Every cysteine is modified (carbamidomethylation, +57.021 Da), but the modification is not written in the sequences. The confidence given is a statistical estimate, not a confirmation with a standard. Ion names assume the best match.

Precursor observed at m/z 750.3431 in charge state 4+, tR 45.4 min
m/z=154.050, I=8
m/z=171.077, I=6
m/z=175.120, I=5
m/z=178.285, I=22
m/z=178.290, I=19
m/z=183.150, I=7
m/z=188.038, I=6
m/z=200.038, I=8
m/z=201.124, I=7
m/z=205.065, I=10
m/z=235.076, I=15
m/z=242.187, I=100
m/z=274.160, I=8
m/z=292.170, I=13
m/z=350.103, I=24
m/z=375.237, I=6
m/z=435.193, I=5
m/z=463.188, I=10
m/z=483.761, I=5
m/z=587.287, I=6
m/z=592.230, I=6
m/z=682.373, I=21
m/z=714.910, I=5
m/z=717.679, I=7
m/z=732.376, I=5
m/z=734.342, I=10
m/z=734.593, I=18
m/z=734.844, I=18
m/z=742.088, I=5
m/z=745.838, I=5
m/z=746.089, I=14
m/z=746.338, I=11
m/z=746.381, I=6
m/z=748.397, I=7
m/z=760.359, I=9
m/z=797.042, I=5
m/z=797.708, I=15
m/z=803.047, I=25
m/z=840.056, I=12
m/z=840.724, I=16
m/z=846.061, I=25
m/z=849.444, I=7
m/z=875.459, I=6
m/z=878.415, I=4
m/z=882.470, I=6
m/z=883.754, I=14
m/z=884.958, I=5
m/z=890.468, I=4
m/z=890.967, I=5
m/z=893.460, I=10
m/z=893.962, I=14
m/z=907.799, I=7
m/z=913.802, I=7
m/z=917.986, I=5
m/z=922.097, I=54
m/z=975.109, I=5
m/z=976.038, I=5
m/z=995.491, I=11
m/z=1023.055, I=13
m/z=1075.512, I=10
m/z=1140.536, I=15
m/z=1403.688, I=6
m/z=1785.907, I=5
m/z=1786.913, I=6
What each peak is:
y22+++	922.097
y19+++	803.047
y20+++	846.061
b3	350.103
precursor-CH4SO++++ M+2	734.844
precursor-CH4SO++++ M+1	734.593
b2	235.076
y21+++	883.754
precursor-NH3++++	746.089
precursor-NH3++++ M+1	746.338
y16++	995.491
b4	463.188
y17++	1075.512
precursor-CH4SO++++	734.342
y18+++	760.359
y6	748.397
y7	849.444
b2-CH4SO	171.077
b5	592.230
precursor-H2O++++	745.838
y1	175.120
a4	435.193
Top hit: SM[Oxidation]DLEQECEQLREELNETNSE[Methyl]TKR
Match probability: 35%
Measured neutral mass: 2997.343 Da

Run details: Derived from Escherichia coli. The protease here was trypsin. Precursors were fragmented using HCD; instrument: Orbitrap Fusion Lumos.